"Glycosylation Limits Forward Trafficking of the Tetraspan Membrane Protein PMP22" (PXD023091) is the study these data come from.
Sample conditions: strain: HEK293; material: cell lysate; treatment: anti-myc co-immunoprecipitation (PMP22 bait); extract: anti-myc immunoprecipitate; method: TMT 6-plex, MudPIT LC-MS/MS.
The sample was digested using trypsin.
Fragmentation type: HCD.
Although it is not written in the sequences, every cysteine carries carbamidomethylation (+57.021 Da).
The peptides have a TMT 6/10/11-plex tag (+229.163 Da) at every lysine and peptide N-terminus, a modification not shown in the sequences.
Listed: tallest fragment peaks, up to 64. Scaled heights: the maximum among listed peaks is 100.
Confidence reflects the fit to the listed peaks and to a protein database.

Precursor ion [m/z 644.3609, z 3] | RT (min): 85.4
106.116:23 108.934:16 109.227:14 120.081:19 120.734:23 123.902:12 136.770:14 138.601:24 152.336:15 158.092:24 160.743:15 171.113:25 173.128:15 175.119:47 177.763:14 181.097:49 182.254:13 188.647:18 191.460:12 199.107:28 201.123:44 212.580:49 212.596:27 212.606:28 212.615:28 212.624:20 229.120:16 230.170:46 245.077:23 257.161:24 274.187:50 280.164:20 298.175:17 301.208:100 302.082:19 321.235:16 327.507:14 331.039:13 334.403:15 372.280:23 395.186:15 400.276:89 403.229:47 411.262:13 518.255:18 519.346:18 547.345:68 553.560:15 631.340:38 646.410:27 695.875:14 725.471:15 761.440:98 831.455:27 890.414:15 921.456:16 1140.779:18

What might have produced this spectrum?
AVFVDLEPTVIDEVR, 99%

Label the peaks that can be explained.
immonium F (120.081), y1-NH3 (158.092), internal-PT-CO (171.113), internal-TV-CO (173.128), y1 (175.119), internal-PT-H2O (181.097), internal-PT (199.107), internal-TV (201.123), internal-DL (229.120), cleaved tag (230.170), internal-DE (245.077), y2-NH3 (257.161), y2 (274.187), internal-PTV-H2O (280.164), internal-PTV (298.175), b1 (301.208), a2 (372.280), b2 (400.276), y3 (403.229), internal-PTVI (411.262), y4 (518.255), a3 (519.346), b3 (547.345), y5 (631.340), b4 (646.410), b5 (761.440), y7 (831.455)

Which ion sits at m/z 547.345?
The peak at m/z 547.345 belongs to b3, i.e. the first 3 residues (AVF), charge 1+.

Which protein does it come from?
Tubulin alpha-1A chain (TUBA1A, Q71U36), residues 65 to 79 (shared; other genes: 2).